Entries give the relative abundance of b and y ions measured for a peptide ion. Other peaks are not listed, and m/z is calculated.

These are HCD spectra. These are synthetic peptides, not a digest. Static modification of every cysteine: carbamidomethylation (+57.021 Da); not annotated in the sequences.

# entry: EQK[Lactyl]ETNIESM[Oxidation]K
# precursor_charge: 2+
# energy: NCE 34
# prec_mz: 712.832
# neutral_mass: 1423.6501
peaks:
[147.1128,244] y1|[258.1085,39] b2|[312.1571,322] y5²⁺|[401.6825,2301] b6²⁺|[458.2245,973] b3|[510.2228,955] y4|[623.3069,266] y5|[802.3577,10000] b6
[915.4418,7344] b7

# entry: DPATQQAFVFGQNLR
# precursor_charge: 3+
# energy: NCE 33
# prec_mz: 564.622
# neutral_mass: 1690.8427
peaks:
[175.1190,4595] y1|[213.0870,513] b2|[284.1241,690] b3|[288.2030,754] y2|[367.7008,748] y6²⁺|[385.1718,761] b4|[402.2459,1014] y3|[513.2303,655] b5
[530.3045,1277] y4|[587.3260,7915] y5|[641.2889,2639] b6|[712.3260,4658] b7|[734.3944,10000] y6|[833.4628,3477] y7|[859.3945,2239] b8|[958.4629,759] b9
[980.5312,1505] y8

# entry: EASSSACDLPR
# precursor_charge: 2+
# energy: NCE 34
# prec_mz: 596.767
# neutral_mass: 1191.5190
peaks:
[175.1190,10000] y1|[201.0870,2751] b2|[272.1717,6758] y2|[288.1190,348] b3|[330.6603,663] y5²⁺|[366.1789,421] y6²⁺|[385.2558,5029] y3|[500.2827,3391] y4
[532.2455,337] y10²⁺|[533.2202,1002] b6|[660.3134,8535] y5|[731.3505,8569] y6|[818.3825,9375] y7|[905.4146,5967] y8|[992.4466,8223] y9

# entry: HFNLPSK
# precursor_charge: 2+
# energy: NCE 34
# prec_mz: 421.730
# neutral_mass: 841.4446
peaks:
[147.1128,10000] y1|[234.1448,1648] y2|[285.1346,2473] b2|[331.1976,3513] y3|[399.1775,2028] b3|[444.2816,414] y4|[512.2616,2976] b4|[558.3246,265] y5
[705.3930,614] y6

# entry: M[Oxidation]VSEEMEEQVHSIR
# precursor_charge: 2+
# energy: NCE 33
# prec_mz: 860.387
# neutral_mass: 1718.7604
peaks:
[175.1190,5649] y1|[247.1111,5269] b2|[288.2030,1208] y2|[334.1431,2224] b3|[375.2350,6265] y3|[463.1857,671] b4|[512.2939,6982] y4|[592.2283,1508] b5
[611.3624,2493] y5|[629.2982,552] y10²⁺|[737.3356,1140] y12²⁺|[739.4210,3435] y6|[786.8698,776] y13²⁺|[868.4636,5591] y7|[997.5061,7036] y8|[1128.5466,8320] y9
[1257.5892,5269] y10|[1386.6318,4238] y11|[1473.6638,10000] y12|[1572.7323,544] y13

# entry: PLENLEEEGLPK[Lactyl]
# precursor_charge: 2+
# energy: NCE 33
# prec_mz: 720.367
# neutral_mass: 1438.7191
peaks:
[211.1441,10000] b2|[340.1867,5972] b3|[454.2296,5210] b4|[567.3137,1236] b5|[615.3348,1873] y5|[696.3563,1366] b6|[744.3774,4053] y6|[873.4200,3774] y7
[986.5041,3477] y8|[1100.5470,5449] y9|[1124.5470,1715] b10|[1229.5896,9141] y10|[1342.6737,3010] y11

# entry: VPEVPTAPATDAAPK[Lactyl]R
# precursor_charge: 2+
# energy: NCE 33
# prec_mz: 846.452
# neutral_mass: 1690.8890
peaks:
[175.1190,623] y1|[197.1284,1071] b2|[326.1711,5693] b3|[425.2395,1705] b4|[472.2878,535] y3|[499.7669,471] y9²⁺|[535.2855,241] y10²⁺|[543.3250,361] y4
[614.3621,1423] y5|[634.3357,1091] y12²⁺|[683.8699,139] y13²⁺|[694.3770,145] b7|[729.3890,202] y6|[796.9175,260] y15²⁺|[830.4366,380] y7|[901.4738,303] y8
[998.5266,4524] y9|[1069.5636,643] y10|[1170.6113,782] y11|[1267.6641,10000] y12|[1366.7325,422] y13|[1495.7751,494] y14

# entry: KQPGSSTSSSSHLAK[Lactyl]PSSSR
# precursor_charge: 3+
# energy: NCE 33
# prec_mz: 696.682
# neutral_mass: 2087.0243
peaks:
[175.1190,458] y1|[257.1608,1368] b2|[527.7856,683] y9²⁺|[533.2678,4951] y5|[733.3839,1586] y6|[752.3735,759] y14²⁺|[795.8895,942] y15²⁺|[804.4210,3503] y7
[916.4427,10000] y18²⁺|[1054.5640,830] y9|[1315.6600,824] y12